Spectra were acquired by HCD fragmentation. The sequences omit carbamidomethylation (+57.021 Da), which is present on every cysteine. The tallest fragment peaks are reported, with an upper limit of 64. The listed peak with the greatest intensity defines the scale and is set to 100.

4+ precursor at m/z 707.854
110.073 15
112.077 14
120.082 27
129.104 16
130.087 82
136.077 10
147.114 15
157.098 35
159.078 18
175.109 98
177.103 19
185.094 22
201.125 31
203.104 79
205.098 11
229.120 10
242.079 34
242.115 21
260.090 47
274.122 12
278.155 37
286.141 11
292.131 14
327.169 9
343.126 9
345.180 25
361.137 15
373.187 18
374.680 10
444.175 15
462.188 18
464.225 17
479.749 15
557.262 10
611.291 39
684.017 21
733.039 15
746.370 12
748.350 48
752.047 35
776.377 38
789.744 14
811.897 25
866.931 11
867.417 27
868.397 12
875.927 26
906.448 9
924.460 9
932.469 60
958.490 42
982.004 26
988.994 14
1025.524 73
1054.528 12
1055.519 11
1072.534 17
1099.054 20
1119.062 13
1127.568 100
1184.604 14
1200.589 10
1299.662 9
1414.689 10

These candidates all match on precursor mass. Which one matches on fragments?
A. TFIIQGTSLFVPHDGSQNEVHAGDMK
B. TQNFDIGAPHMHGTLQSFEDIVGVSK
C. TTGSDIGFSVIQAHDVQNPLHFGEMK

C - TTGSDIGFSVIQAHDVQNPLHFGEMK. The counts of b and y ions that match are 2 for A, 2 for B and 25 for C.

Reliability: 99%
Marked peaks: [(1127.568, "y20++"), (175.109, "a2"), (130.087, "y1-NH3"), (203.104, "b2"), (1025.524, "y18++"), (932.469, "y16++"), (748.350, "y6"), (260.090, "internal GSD"), (958.490, "y8"), (611.291, "y5"), (776.377, "y13++"), (278.155, "y2"), (752.047, "y20+++"), (242.079, "internal GSD-H2O"), (201.125, "internal DI-CO"), (120.082, "immonium F"), (867.417, "y15-NH3++"), (875.927, "y15++"), (982.004, "y17++"), (811.897, "y14++"), (185.094, "b2-H2O"), (684.017, "y18+++"), (242.115, "b3-H2O"), (1099.054, "y19++"), (177.103, "internal GF-CO"), (462.188, "b5"), (159.078, "internal TG"), (464.225, "y4"), (1072.534, "y9"), (129.104, "y1-H2O"), (147.114, "y1"), (110.073, "immonium H"), (479.749, "y8++"), (361.137, "internal TGSD"), (444.175, "b5-H2O"), (733.039, "y19+++"), (789.744, "y21+++"), (292.131, "internal GFS"), (1119.062, "y20-NH3++"), (1054.528, "y9-H2O"), (274.122, "internal GFS-H2O"), (286.141, "internal DIG"), (205.098, "internal GF"), (1200.589, "y10"), (374.680, "y6++"), (1414.689, "precursor++"), (557.262, "b6-H2O"), (229.120, "internal DI"), (1299.662, "y11")]